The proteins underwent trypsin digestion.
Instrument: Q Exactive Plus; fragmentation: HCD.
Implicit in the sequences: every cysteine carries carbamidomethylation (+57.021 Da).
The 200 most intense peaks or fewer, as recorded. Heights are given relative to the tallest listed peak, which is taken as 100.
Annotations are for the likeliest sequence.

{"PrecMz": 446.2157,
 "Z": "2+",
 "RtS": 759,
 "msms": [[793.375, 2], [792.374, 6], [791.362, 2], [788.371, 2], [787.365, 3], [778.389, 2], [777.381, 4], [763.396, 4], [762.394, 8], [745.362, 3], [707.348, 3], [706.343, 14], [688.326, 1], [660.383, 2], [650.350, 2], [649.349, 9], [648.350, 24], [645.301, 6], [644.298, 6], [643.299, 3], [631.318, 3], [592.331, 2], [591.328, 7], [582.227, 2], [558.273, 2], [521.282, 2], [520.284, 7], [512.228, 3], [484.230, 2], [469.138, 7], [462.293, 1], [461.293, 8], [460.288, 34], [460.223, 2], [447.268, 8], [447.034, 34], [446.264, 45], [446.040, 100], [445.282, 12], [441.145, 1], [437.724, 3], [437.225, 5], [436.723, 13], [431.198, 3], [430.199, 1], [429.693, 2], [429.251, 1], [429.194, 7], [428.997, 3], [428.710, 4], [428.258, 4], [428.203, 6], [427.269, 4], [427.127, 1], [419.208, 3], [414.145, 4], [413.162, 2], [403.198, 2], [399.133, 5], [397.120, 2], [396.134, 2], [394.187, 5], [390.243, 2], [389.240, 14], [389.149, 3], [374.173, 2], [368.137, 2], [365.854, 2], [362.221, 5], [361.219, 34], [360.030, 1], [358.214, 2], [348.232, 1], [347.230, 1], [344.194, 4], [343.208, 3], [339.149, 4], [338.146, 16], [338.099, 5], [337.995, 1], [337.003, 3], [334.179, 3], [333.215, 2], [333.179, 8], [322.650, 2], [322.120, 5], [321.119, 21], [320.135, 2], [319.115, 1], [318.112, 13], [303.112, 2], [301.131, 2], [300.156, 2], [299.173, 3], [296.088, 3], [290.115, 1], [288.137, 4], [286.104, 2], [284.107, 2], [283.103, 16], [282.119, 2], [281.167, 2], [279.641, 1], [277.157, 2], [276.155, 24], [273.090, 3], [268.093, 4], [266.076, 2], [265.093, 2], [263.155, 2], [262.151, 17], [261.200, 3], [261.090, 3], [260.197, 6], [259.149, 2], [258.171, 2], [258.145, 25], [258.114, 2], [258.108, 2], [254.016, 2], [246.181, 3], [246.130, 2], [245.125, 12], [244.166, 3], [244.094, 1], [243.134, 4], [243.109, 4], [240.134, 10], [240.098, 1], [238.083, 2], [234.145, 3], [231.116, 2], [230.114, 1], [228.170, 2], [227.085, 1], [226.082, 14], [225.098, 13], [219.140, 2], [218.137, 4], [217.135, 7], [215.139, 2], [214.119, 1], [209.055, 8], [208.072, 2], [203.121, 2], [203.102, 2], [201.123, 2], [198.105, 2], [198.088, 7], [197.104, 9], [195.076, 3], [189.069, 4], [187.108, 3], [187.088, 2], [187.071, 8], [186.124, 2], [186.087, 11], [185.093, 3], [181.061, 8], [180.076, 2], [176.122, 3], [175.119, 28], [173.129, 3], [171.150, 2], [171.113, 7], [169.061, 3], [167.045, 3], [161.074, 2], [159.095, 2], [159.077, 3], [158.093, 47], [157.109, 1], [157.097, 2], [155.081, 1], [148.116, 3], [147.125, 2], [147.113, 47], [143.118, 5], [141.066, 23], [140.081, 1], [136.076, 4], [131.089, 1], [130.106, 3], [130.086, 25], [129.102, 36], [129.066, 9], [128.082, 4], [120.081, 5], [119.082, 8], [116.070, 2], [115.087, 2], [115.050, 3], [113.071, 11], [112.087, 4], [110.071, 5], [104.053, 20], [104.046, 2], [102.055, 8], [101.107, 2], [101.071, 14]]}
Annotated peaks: none
What it could be: unknown
Neutral mass: 890.417 Da